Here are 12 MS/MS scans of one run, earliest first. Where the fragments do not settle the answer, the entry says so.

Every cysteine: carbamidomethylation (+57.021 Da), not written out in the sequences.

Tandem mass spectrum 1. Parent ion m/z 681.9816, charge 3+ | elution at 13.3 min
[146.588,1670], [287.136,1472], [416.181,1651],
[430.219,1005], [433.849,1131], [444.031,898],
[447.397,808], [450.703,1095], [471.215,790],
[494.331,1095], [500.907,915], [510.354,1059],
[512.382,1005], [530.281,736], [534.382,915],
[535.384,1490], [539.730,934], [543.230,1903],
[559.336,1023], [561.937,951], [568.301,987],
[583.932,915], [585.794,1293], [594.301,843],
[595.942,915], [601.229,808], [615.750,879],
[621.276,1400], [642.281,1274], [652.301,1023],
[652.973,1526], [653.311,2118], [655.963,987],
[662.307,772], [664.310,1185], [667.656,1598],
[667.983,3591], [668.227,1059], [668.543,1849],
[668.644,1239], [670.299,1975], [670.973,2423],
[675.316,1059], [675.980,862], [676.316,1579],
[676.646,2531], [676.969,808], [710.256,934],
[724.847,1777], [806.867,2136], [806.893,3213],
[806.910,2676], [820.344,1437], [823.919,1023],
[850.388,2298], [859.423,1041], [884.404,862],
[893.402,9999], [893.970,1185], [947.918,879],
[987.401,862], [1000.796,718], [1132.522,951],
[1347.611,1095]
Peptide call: [Carbamyl]-SKSSYTCEVTHEGSTVTK
Conf.: speculative, 15%
Next best: SK[Carbamyl]SSYTCEVTHEGSTVTK, speculative, 15%; something unlisted, fair, 70%
The doubt is over which residue is modified.
Explained peaks under the best match: b4-NH3 = 416.181, b9++ = 543.230, y11-NH3++ = 585.794, y11++ = 594.301, prec-H2O+++ = 675.980, prec-NH3+++ = 676.316, prec-NH3+++ 13C = 676.646, y13++ = 724.847, y16-H2O++ = 884.404, y16++ = 893.402, y12 = 1347.611

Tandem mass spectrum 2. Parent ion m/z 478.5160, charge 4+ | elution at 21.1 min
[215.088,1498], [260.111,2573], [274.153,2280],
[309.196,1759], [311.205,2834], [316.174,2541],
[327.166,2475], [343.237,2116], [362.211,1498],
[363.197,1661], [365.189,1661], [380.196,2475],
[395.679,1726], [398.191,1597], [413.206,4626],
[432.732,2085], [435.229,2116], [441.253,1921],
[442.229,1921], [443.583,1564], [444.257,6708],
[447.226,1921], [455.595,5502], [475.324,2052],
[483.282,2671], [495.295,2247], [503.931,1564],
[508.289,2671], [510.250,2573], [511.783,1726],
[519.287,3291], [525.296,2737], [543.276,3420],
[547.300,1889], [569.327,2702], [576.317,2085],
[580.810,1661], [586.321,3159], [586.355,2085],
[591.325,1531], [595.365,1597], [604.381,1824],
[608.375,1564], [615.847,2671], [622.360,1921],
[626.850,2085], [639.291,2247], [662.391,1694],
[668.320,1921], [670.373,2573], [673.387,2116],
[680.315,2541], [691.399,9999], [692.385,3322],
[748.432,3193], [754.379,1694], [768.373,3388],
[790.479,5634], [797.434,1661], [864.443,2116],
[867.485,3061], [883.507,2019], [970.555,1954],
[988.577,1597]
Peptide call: [Carbamyl]-LCVLHEKTPVSEKVTK
Conf.: speculative, 35%
Next best: something unlisted, fair, 65%
Explained peaks: int. LHE = 380.196, b6++ = 398.191, int. PVSE = 413.206, y8++ = 444.257, y4 = 475.324, int. LHEK = 508.289, int. CVLH = 510.250, y5-H2O = 586.355, y6-H2O = 673.387, y6 = 691.399, y13++ = 748.432, y7 = 790.479, y9-H2O = 970.555, y9 = 988.577

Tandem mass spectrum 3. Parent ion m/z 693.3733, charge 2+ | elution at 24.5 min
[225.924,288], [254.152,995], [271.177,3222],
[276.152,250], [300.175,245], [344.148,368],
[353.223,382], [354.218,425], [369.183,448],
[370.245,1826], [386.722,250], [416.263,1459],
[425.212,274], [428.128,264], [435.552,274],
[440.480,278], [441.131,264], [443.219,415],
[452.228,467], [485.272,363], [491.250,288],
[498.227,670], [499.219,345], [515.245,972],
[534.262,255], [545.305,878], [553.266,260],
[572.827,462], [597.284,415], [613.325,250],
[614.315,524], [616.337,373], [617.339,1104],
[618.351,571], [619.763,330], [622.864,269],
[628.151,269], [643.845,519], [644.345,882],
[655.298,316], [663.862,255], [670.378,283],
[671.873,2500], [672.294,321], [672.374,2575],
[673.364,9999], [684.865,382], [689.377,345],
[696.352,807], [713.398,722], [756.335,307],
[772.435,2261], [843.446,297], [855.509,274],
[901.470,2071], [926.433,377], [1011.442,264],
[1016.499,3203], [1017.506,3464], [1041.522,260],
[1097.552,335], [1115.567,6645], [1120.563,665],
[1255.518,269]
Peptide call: VK[Carbamyl]VDEVGAEALGR
Conf.: fair, 75%
Next best: [Carbamyl]-VKVDEVGAEALGR, speculative, 10%
The doubt is over which residue is modified.
Explained peaks under the best match: b2-NH3 = 254.152, b2 = 271.177, int. VDE = 344.148, b3-NH3 = 353.223, b3 = 370.245, y8++ = 386.722, y4 = 416.263, b4 = 485.272, int. K[Carbamyl]VDE = 515.245, y5 = 545.305, b5-NH3 = 597.284, b5 = 614.315, y6 = 616.337, y12++ = 643.845, y7 = 673.364, prec-NH3++ = 684.865, b6-NH3 = 696.352, y8 = 772.435, y9 = 901.470, y10 = 1016.499, y10 13C = 1017.506, b10 = 1041.522, y11-H2O = 1097.552, y11 = 1115.567

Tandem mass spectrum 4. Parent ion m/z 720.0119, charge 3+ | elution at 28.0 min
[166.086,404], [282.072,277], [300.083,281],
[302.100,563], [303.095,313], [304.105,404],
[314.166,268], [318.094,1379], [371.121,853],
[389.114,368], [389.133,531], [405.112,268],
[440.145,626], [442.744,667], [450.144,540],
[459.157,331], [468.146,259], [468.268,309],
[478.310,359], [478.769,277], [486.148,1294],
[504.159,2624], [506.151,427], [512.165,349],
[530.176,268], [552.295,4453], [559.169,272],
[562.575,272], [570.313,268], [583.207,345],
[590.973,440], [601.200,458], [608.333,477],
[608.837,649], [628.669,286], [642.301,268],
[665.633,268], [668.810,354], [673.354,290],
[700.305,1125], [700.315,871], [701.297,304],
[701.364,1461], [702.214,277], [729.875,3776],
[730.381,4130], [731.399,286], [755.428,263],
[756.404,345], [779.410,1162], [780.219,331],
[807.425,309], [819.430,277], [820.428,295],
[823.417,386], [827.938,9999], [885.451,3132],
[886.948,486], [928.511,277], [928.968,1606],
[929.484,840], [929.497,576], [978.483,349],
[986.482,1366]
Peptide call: ADDSDPVGGEFLAEGGGVRGPR
Conf.: good, 90%
Next best: none
Stretches of unproven order: A1-D2, G9-E10, F11-A13, G15-R22
Explained peaks: int. DDS-H2O = 300.083, b3 = 302.100, int. DDS = 318.094, b4-H2O = 371.121, b4 = 389.133, y9++ = 442.744, y4-NH3 = 468.268, b5-H2O = 486.148, b5 = 504.159, b6-H2O = 583.207, y12++ = 608.333, y12++ 13C = 608.837, y14++ = 701.364, y15++ = 729.875, y15++ 13C = 730.381, y8 = 755.428, y16++ = 779.410, y17-NH3++ = 819.430, y17++ = 827.938, y18++ = 885.451, y19++ = 928.968, y20++ = 986.482

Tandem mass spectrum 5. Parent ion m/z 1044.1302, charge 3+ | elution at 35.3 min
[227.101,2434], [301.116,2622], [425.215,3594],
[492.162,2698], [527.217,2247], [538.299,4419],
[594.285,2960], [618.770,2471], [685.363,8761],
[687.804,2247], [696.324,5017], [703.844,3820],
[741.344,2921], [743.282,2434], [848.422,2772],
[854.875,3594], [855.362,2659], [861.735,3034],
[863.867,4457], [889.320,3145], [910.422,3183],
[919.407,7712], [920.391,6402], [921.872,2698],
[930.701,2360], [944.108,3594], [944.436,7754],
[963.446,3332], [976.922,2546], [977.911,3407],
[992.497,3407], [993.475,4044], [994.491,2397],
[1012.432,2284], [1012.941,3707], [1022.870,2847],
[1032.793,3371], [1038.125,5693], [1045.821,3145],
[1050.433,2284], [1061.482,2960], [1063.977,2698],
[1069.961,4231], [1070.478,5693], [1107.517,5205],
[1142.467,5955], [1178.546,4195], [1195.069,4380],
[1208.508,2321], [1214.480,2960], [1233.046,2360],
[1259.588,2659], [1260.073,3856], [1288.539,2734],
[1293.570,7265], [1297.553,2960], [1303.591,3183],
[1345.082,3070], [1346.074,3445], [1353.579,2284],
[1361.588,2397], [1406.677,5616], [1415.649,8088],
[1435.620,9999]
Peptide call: N[Deamidated]GQPESEDKYGTTTSQLDADGSYFLYSR
Conf.: good, 85%
Next best: NGQ[Deamidated]PESEDKYGTTTSQLDADGSYFLYSR, speculative, 5%
The doubt is over which residue is modified.
Stretches of unproven order: N1-Q3, P4-E5, S6-E7, D8-Q16, G21-S22, Y26-R28
Explained peaks under the best match: b3 = 301.116, y3 = 425.215, b5 = 527.217, y4 = 538.299, y5 = 685.363, y12++ = 703.844, b7 = 743.282, y6 = 848.422, b17++ = 919.407, b18++ = 976.922, y8 = 992.497, b19++ = 1012.432, b19++ 13C = 1012.941, prec-H2O+++ = 1038.125, y19-H2O++ = 1063.977, b20++ = 1069.961, y9 = 1107.517, y10 = 1178.546, b24-NH3++ = 1288.539, y11 = 1293.570, b25-NH3++ = 1345.082, b25++ = 1353.579, y12 = 1406.677, y25++ = 1415.649

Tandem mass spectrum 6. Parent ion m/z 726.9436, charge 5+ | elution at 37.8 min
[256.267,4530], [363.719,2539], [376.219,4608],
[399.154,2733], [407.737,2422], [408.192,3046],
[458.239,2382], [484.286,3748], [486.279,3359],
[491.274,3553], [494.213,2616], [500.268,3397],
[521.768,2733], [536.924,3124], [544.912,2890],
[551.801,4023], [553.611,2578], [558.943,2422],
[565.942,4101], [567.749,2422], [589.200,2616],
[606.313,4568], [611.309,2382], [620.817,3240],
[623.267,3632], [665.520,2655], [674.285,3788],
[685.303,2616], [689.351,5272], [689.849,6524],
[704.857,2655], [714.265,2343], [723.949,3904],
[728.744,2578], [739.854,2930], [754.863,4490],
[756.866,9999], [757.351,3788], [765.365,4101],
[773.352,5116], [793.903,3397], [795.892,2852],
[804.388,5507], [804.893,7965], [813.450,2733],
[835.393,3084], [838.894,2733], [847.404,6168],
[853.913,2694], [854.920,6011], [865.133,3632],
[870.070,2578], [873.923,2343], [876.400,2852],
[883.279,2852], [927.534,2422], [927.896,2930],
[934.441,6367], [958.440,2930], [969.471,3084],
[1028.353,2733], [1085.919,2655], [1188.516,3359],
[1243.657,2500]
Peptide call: LRVDKNSWQEGDTYACVVMHEALHNHYTQK via the M+1 peak
Conf.: tentative, 40%
Next best: LRVDKNSWQ[Deamidated]EGDTYACVVMHEALHNHYTQK, speculative, 20%; LRVDKNSWQEGDTYACVVMHEALHN[Deamidated]HYTQK, speculative, 10%; something unlisted, speculative, 30%
Explained peaks under the best match: b6++ = 363.719, y3 = 376.219, b4 = 484.286, b8-H2O++ = 491.274, b8++ = 500.268, y10++ = 620.817, y12++ = 754.863, b13-NH3++ = 756.866, b13++ = 765.365, y6-NH3 = 773.352, y13-NH3++ = 795.892, y13++ = 804.388, y13++ 13C = 804.893, b7 = 813.450, y14++ = 853.913, b15-NH3++ = 873.923, y16++ = 969.471

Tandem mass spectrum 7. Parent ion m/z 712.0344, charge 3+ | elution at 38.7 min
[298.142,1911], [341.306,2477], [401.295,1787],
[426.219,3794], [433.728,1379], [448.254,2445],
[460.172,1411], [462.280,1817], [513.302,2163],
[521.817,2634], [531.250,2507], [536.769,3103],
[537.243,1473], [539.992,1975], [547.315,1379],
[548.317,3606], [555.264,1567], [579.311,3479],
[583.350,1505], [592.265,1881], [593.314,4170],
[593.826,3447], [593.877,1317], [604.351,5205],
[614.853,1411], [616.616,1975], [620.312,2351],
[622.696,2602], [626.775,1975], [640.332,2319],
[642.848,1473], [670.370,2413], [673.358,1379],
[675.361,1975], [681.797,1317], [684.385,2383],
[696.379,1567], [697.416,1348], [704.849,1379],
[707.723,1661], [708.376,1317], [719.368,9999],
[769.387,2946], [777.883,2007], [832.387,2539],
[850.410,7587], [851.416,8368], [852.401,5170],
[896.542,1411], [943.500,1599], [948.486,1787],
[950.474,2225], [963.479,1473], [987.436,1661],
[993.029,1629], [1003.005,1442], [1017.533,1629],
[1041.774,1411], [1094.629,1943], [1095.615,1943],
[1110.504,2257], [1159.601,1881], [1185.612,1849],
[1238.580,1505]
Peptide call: LVDDKLVLECVMN[Deamidated]GVTATR
Conf.: firm, 99%
Next best: none
Stretches of unproven order: L1-L6, V7-L8, T16-R19
Explained peaks: y4 = 448.254, b9++ = 513.302, y5 = 547.315, y10++ = 555.264, b10++ = 593.314, y6 = 604.351, b11++ = 642.848, b6 = 684.385, b12++ = 708.376, y7 = 719.368, y8-H2O = 832.387, y8 = 850.410, b8 = 896.542, b10 = 1185.612

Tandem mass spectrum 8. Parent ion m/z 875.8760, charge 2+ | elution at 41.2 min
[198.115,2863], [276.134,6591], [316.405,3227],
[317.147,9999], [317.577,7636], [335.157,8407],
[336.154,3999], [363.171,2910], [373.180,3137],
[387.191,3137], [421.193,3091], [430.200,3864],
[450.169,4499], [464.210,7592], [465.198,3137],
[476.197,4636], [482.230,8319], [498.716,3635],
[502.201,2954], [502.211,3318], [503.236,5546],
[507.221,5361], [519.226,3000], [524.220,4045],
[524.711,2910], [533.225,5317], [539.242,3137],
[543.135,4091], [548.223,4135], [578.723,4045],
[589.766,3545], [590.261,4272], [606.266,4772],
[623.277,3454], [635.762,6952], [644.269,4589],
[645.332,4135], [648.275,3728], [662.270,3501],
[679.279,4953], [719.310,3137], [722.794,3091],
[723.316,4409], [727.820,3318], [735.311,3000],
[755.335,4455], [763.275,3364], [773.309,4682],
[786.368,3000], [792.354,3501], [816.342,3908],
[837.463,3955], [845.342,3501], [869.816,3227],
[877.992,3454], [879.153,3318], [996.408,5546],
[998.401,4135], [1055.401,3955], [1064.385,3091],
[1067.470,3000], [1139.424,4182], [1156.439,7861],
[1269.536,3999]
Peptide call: AVTDCTSNFCLFQST
Conf.: firm, 99%
Next best: none
Stretches of unproven order: A1-D4, C5-T6, N8-F9, Q13-T15
Explained peaks: y3-H2O = 317.147, y3 = 335.157, int. FQS = 363.171, b4 = 387.191, int. FCL = 421.193, y4-H2O = 464.210, y4-NH3 = 465.198, y4 = 482.230, b6 = 648.275, b7 = 735.311, y6 = 755.335, b9 = 996.408, b10-NH3 = 1139.424, b10 = 1156.439, b11 = 1269.536

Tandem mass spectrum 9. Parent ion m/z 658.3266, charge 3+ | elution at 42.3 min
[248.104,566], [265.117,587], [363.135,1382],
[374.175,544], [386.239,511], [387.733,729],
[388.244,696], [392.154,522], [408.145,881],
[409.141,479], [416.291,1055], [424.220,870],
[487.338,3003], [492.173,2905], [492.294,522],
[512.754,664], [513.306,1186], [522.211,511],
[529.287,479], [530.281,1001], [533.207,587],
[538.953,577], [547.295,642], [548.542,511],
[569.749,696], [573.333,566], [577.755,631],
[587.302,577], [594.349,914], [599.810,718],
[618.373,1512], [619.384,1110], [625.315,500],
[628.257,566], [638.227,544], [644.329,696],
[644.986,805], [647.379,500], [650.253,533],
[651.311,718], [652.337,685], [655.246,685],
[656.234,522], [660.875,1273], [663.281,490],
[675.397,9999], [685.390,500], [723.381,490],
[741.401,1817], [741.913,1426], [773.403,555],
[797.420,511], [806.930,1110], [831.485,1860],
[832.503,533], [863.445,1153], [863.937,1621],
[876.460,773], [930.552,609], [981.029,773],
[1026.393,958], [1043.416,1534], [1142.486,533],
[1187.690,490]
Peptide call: [Carbamyl]-GFDEYMKEVGVGMALRK
Conf.: good, 85%
Next best: something unlisted, speculative, 15%
Stretches of unproven order: G1-F2, K7-E8, L15-K17
Explained peaks: b2 = 248.104, b3 = 363.135, y7++ = 387.733, y3 = 416.291, y4 = 487.338, b4 = 492.173, b8++ = 522.211, y11++ = 594.349, y5 = 618.373, b5 = 655.246, y6 = 675.397, y13++ = 741.401, y14-NH3++ = 797.420, y8 = 831.485, y15++ = 863.445, y9 = 930.552, b8-NH3 = 1026.393, b8 = 1043.416, b9 = 1142.486, y11 = 1187.690

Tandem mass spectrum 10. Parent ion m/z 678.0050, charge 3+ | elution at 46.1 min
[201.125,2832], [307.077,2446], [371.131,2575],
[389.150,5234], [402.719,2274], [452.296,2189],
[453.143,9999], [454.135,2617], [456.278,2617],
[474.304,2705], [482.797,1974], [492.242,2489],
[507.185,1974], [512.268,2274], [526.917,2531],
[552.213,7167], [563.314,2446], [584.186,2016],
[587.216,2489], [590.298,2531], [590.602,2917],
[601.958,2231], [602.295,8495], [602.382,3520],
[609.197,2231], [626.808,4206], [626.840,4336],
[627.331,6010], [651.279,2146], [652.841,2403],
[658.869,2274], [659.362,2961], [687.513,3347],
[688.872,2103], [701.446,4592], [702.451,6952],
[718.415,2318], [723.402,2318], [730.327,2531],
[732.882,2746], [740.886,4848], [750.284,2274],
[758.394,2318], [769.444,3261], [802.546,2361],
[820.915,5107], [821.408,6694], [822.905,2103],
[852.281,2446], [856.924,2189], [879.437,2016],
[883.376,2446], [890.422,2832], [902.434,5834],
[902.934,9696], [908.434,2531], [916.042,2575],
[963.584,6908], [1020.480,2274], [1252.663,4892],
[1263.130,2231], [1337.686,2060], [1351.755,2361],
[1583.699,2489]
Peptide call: DIYCEVCEYVVKEVVK
Conf.: good, 90%
Next best: none
Stretches of unproven order: D1-I2, C7-E8, Y9-V10, K12-K16
Explained peaks: a2 = 201.125, int. CEV = 389.150, int. YCE = 453.143, y4-H2O = 456.278, b4 = 552.213, y14+++ = 601.958, y5 = 602.382, y10++ = 626.840, y6 = 701.446, y12++ = 740.886, y13++ = 820.915, y14++ = 902.434, y14++ 13C = 902.934, y8 = 963.584, y10 = 1252.663, y11 = 1351.755

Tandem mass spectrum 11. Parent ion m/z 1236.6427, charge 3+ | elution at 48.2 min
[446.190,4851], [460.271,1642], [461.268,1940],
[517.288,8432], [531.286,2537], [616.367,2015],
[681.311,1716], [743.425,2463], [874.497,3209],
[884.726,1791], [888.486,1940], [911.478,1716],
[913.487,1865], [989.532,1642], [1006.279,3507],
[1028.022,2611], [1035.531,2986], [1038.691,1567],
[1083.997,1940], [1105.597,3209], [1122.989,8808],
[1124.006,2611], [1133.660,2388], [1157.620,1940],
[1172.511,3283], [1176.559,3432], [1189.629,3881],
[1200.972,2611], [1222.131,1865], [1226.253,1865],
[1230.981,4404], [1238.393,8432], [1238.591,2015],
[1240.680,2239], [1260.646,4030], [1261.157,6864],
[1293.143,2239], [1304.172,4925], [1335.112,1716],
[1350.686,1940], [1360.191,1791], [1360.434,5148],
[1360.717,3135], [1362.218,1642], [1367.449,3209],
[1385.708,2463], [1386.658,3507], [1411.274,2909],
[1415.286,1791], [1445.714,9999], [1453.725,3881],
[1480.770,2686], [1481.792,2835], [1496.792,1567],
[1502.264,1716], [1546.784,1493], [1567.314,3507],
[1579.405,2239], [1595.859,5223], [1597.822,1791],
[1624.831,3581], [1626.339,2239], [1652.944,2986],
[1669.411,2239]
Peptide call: LQESGPSLVKPSQTLSLTCTVSGFSLTSNAVGWVR via the M+1 peak
Conf.: fair, 80%
Next best: LQESGPSLVKPSQ[Deamidated]TLSLTCTVSGFSLTSNAVGWVR, speculative, 5%; something unlisted, speculative, 15%
The extra dalton could be deamidation or an isotope peak.
Explained peaks under the best match: y3 = 460.271, y4 = 517.288, y5 = 616.367, b7-H2O = 681.311, b17-H2O++ = 874.497, y8 = 888.486, b9 = 911.478, y9 = 989.532, y19++ = 1028.022, b21-NH3++ = 1105.597, b22++ = 1157.620, y11 = 1189.629, b26-H2O++ = 1350.686, b28++ = 1453.725, y14 = 1480.770, b29-NH3++ = 1502.264, b31++ = 1595.859

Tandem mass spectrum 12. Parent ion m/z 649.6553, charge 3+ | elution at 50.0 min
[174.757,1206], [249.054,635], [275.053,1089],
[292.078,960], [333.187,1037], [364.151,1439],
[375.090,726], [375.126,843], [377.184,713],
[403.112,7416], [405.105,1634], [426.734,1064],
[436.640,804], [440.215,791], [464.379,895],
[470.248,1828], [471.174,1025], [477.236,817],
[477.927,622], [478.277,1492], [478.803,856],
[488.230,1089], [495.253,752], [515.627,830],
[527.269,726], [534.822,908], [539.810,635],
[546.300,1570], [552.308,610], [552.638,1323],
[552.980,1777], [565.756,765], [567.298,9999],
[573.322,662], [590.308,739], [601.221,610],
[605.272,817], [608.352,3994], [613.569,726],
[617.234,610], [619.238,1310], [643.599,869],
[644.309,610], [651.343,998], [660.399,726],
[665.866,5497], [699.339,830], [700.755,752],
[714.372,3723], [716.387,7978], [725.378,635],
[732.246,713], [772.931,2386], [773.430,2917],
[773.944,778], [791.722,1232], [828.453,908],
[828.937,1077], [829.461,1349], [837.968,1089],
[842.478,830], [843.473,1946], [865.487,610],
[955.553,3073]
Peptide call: CMQ[Ammonia-loss]LTDFILKFPHSAR
Conf.: fair, 75%
Next best: something unlisted, speculative, 25%
Explained peaks: b2 = 292.078, y3 = 333.187, int. TDF = 364.151, b3 = 403.112, y4 = 470.248, int. LTDF = 477.236, y8++ = 478.277, y13+++ = 515.627, y9++ = 534.822, y14+++ = 552.638, y5 = 567.298, y10++ = 608.352, b5 = 617.234, y11++ = 665.866, y6 = 714.372, y12++ = 716.387, y13++ = 772.931, y13++ 13C = 773.430, y14++ = 828.453, y7 = 842.478, y8 = 955.553

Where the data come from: The sample was prepared from Ovis aries. Proteomic profiling of biodegradable small-diameter tissue-engineered vascular grafts explanted from the sheep carotid artery after long-term implantation, to find molecular signatures of graft remodelling or failure. Grafts are compared with intact contralateral carotid arteries from the same animals. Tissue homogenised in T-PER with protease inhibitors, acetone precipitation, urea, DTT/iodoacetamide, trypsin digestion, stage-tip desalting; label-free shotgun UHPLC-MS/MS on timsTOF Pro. Protease used: trypsin. Instrument | timsTOF Pro.